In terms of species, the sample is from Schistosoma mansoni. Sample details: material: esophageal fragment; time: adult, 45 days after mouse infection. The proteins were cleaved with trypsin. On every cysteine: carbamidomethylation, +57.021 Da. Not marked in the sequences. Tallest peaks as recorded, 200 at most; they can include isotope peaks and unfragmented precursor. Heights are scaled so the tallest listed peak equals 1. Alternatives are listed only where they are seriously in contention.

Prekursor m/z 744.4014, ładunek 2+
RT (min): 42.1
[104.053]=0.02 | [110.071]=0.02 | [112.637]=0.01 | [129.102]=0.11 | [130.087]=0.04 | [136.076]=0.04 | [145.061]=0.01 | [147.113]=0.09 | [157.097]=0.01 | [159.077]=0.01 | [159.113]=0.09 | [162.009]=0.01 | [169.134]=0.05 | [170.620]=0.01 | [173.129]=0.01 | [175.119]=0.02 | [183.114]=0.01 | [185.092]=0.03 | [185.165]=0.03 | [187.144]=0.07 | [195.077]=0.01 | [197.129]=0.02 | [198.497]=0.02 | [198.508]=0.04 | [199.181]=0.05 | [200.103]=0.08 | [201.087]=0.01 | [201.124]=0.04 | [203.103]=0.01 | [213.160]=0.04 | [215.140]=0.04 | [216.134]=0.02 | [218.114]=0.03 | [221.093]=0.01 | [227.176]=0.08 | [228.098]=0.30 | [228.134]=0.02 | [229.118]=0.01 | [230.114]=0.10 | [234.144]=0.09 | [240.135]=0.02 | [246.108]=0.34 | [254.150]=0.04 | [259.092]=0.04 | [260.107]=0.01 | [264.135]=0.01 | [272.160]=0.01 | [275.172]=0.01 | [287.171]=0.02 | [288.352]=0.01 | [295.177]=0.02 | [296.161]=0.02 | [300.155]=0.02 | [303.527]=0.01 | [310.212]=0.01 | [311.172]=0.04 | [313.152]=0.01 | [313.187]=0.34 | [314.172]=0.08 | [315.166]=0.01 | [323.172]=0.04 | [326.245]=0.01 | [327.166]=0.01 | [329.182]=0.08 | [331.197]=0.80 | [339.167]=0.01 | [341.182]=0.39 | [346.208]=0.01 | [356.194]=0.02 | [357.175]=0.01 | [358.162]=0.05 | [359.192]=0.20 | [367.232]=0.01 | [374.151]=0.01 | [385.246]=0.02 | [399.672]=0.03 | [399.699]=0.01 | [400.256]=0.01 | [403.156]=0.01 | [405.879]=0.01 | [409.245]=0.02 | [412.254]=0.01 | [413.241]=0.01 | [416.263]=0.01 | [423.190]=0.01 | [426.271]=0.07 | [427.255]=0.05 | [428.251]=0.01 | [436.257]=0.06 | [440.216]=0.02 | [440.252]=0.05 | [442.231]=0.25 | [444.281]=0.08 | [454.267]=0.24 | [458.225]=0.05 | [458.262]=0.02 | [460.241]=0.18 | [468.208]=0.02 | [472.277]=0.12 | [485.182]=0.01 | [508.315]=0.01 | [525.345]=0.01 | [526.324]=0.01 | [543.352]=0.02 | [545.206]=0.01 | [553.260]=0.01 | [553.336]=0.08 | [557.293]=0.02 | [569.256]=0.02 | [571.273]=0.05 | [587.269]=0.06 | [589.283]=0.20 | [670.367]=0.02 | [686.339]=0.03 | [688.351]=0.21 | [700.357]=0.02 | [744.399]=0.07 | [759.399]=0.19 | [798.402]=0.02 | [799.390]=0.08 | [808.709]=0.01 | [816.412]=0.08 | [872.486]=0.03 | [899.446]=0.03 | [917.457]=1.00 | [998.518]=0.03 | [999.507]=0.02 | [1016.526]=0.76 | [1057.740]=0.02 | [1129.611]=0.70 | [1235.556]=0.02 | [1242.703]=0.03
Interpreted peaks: 147.113 -> y1 +K | 234.144 -> y2 +S | 331.197 -> y3 +P | 460.241 -> y4 +E | 589.283 -> y5 +E | 688.351 -> y6 +V | 816.412 -> y7 +Q | 917.457 -> y8 +T | 1016.526 -> y9 +V | 1129.611 -> y10 +L | 1242.703 -> y11 +I | 145.061 -> b2 +SG | 246.108 -> b3 +T | 359.192 -> b4 +I | 472.277 -> b5 +L | 129.102 -> y1-H2O | 130.087 -> y1-NH3 | 216.134 -> y2-H2O | 313.187 -> y3-H2O | 314.172 -> y3-NH3 | 442.231 -> y4-H2O | 571.273 -> y5-H2O | 798.402 -> y7-H2O | 799.390 -> y7-NH3 | 399.699 -> y7-H2O 2+ | 899.446 -> y8-H2O | 998.518 -> y9-H2O | 999.507 -> y9-NH3 | 228.098 -> b3-H2O | 341.182 -> b4-H2O | 454.267 -> b5-H2O | 553.336 -> b6-H2O | 218.114 -> a3 | 444.281 -> a5 | 744.399 -> precursor 2+ | 157.097 -> PS-CO internal | 159.077 -> GT internal | 173.129 -> VT-CO internal | 183.114 -> VT-H2O internal | 185.092 -> PS internal | 185.165 -> LV-CO internal | 187.144 -> TI-CO internal | 197.129 -> TI-H2O internal | 199.181 -> IL-CO internal | 201.124 -> VT internal | 213.160 -> LV internal | 215.140 -> TI internal | 227.176 -> IL internal | 228.134 -> QV internal | 229.118 -> VE internal | 230.114 -> TQ internal | 254.150 -> GTI-H2O internal | 259.092 -> EE internal | 272.160 -> GTI internal | 311.172 -> VTQ-H2O internal | 326.245 -> ILV internal | 329.182 -> VTQ internal | 339.167 -> QVE-H2O internal | 357.175 -> QVE internal | 358.162 -> VEE internal | 385.246 -> GTIL internal | 428.251 -> VTQV internal | 458.225 -> TQVE internal
Best match: SGTILVTQVEEPSK 0.99
Modifications: none
Elemental formula: C64H110N16O24
Calculated mass: 1486.7879 Da
Share of listed intensity explained: 83%
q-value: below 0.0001
Observed mass: 1486.788 Da